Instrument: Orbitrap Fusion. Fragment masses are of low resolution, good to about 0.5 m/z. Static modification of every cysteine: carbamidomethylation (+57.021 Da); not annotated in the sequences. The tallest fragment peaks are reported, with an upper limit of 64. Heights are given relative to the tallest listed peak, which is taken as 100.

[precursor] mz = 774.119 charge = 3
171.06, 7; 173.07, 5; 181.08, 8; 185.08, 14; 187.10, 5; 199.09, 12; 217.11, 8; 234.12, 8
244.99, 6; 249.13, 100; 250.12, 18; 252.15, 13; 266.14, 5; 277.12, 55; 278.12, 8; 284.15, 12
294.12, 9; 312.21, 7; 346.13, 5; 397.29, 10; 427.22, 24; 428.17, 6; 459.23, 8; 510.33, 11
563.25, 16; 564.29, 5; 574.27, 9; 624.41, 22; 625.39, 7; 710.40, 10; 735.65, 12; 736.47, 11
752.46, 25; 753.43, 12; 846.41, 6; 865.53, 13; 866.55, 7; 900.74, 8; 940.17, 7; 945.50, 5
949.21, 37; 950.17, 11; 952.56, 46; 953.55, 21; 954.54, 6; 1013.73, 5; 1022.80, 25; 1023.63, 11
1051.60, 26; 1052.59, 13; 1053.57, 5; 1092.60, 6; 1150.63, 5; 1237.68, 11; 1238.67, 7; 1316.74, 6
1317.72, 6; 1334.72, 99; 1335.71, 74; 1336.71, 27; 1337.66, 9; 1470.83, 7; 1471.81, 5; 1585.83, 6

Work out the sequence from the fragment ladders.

The precursor ion (m/z 774.119, charge 3+) has a neutral mass of 2319.335 Da.

Reading the y ions from the C-terminus, with water plus a proton (19.018) as the start:
y ion 185.08: +166.06 = an unread stretch
y ion 284.15: +99.07 = V
y ion 397.29: +113.14 = L/I
y ion 510.33: +113.04 = L/I
y ion 624.41: +114.08 = N
y ion 752.46: +128.05 = K/Q
y ion 865.53: +113.07 = L/I
y ion 952.56: +87.03 = S
y ion 1051.60: +99.04 = V
y ion 1150.63: +99.03 = V
y ion 1237.68: +87.05 = S
y ion 1334.72: +97.04 = P
y ion 1470.83: +136.11 = an unread stretch
y ion 1585.83: +115.00 = D
Last y ion to MH+: 734.51 = an unread stretch

From these steps alone: (734.51 Da)D(136.11 Da)PSVVSL(K/Q)NLLV(166.06 Da). Mass does not tell L from I, so L stands for either.

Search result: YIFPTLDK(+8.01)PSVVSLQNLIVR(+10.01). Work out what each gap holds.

734.51 = YIFPTL (calculated 734.400)
136.11 = K(+8.01) (calculated 136.109)
166.06 = R(+10.01) (calculated 166.109)
Calculated mass 2319.332 Da; observed 2319.335 Da.

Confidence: 99%
Matched peaks: 249.13 a2, 1334.72 y12, 1335.71 y12 13C, 277.12 b2, 952.56 y8, 949.21 y17²⁺, 1051.60 y9, 1022.80 y18²⁺, 752.46 y6, 624.41 y5, 953.55 y8 13C, 185.08 y1, 865.53 y7, 1052.59 y9 13C, 199.09 y3²⁺, 284.15 y2, 753.43 y6 13C, 1237.68 y11, 510.33 y4, 397.29 y3, 900.74 y16²⁺, 940.17 y17-H2O²⁺, 866.55 y7 13C, 1470.83 y13, 625.39 y5 13C, 1238.67 y11 13C, 1585.83 y14, 1316.74 y12-H2O, 1150.63 y10, 1471.81 y13 13C, 266.14 y2-H2O, 1013.73 y18-H2O²⁺